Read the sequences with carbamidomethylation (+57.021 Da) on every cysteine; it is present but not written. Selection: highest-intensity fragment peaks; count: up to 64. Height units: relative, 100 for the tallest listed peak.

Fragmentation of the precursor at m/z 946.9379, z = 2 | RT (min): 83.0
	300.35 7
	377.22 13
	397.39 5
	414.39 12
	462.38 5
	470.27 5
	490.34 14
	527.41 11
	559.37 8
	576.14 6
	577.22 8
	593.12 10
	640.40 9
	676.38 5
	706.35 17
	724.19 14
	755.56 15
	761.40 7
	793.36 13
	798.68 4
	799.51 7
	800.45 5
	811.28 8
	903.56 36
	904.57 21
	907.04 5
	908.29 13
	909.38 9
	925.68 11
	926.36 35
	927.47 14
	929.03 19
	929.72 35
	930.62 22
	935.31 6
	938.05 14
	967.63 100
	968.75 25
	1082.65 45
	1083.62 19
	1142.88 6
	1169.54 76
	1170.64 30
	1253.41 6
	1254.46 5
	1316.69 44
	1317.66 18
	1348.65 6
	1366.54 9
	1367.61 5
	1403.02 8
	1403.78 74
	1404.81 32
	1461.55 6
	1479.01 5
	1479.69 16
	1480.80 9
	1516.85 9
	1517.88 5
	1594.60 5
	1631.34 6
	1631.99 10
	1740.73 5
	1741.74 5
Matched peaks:
300.35 → y2
377.22 → b3
397.39 → y3-NH3
414.39 → y3
462.38 → a4
490.34 → b4
527.41 → y4
559.37 → b5-H2O
577.22 → b5
640.40 → y5
706.35 → b6-H2O
755.56 → y6
793.36 → b7-H2O
811.28 → b7
926.36 → b8
927.47 → b8 M+1
938.05 → parent-H2O++
967.63 → y8
968.75 → y8 M+1
1082.65 → y9
1083.62 → y9 M+1
1169.54 → y10
1170.64 → y10 M+1
1253.41 → b11
1254.46 → b11 M+1
1316.69 → y11
1317.66 → y11 M+1
1348.65 → b12-H2O
1366.54 → b12
1367.61 → b12 M+1
1403.78 → y12
1404.81 → y12 M+1
1479.69 → b13
1480.80 → b13 M+1
1516.85 → y13
1517.88 → y13 M+1
1631.99 → y14
1740.73 → b15
1741.74 → b15 M+1
Proposed sequence: TCDISFSDPDDLLNFK[Label:13C(6)]
ID confidence: 99%
Chemical formula: C76[13C]6H123N19O30S
Mass error: +0.4 ppm
Intensity explained: 73%
Bonds covered: 13 of 15
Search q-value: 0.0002
Precursor neutral mass: 1891.861 Da
Residues the ladder does not order: T1-C2, P9-D10

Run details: Organism(s): Mus musculus. Sample conditions: strain: TtT/GF; material: cultured cells; silac mix: vehicle (light) and TGFβ (heavy); fraction: fraction 1. The peptides result from digestion with trypsin. Measured on LTQ Orbitrap. Fragment m/z values are accurate only to about 0.5.